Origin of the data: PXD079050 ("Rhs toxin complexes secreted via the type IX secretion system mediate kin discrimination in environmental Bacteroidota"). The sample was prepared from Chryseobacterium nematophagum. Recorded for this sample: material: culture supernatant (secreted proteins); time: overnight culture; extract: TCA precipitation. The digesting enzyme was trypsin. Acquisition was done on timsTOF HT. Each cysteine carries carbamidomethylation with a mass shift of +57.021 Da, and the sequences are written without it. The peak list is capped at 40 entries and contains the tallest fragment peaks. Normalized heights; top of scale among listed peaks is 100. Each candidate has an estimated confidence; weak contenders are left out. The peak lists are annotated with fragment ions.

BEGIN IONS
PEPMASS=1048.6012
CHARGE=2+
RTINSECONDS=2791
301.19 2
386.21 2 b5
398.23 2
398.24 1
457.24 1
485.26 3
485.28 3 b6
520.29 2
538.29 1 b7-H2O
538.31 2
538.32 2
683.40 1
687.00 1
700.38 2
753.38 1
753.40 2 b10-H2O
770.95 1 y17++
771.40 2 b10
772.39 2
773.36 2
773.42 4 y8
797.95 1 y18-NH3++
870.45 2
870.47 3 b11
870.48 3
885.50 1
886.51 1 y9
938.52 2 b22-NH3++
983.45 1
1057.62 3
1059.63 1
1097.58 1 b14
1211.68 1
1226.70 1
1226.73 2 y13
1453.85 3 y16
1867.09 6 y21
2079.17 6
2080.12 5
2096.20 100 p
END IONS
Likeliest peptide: GTAVGVASGAVIGGILGNNVGKGK 90%
Calculated monoisotopic mass: 2095.1750 Da | Mass error: +6.1 ppm | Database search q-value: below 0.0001 | Protein: Glycine zipper 2TM domain-containing protein (D1631_14620, A0A3M7LBG9) | Taxon: Chryseobacterium nematophagum | Residues whose order the peaks leave open: G1-A3, V4-G5, G9-A10, I12-G14, G17-K24